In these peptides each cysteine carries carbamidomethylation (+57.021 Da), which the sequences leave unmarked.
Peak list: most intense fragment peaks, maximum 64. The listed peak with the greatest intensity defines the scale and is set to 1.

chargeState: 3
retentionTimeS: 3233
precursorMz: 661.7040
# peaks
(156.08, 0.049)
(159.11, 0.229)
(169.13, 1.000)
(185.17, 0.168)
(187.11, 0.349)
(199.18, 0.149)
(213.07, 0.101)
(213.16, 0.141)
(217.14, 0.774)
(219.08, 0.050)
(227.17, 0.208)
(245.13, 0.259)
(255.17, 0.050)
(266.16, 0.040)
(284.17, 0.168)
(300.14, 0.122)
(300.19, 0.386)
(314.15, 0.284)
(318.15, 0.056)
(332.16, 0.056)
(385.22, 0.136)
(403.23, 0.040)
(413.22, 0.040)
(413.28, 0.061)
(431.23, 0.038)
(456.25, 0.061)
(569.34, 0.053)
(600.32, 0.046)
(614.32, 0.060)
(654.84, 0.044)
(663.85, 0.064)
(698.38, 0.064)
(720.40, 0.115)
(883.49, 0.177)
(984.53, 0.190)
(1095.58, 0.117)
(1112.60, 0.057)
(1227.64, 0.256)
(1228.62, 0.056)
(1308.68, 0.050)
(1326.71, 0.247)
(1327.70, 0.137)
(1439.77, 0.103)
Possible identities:
#1 IMSVIIVDQSGK[+14.0157]ELATHK	0.50
#2 IMSVIIVDQSGKE[+14.0157]LATHK	0.10
#3 IMSVIIVD[+14.0157]QSGKELATHK	0.05
The fragments leave the site open.
Observed mass: 1982.090 Da
Ion assignments, taking the likeliest candidate: 284.17 (y2), 385.22 (y3), 456.25 (y4), 569.34 (y5), 698.38 (y6), 984.53 (y9), 1112.60 (y10), 1227.64 (y11), 614.32 (y11(2+)), 1326.71 (y12), 663.85 (y12(2+)), 1439.77 (y13), 720.40 (y13(2+)), 245.13 (b2), 332.16 (b3), 431.23 (b4), 266.16 (y2-H2O), 1095.58 (y10-NH3), 1308.68 (y12-H2O), 654.84 (y12-H2O(2+)), 314.15 (b3-H2O), 413.22 (b4-H2O), 217.14 (a2), 159.11 (int(SV-CO)), 185.17 (int(VI-CO)), 187.11 (int(SV)), 199.18 (int(II-CO)), 213.16 (int(VI)), 219.08 (int(MS)), 227.17 (int(II)), 300.14 (int(MSV-H2O)), 300.19 (int(SVI)), 318.15 (int(MSV)), 413.28 (int(SVII))

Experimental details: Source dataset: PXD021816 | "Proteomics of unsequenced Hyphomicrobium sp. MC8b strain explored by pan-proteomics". The material is from Hyphomicrobium sp. MC8b. Experimental condition: strain: MC8b; material: cells; medium: mineral minimal medium; time: exponential phase; genome: PRJEB40967. The enzyme used for digestion was trypsin. The mass spectrometer used for acquisition was Q Exactive HF.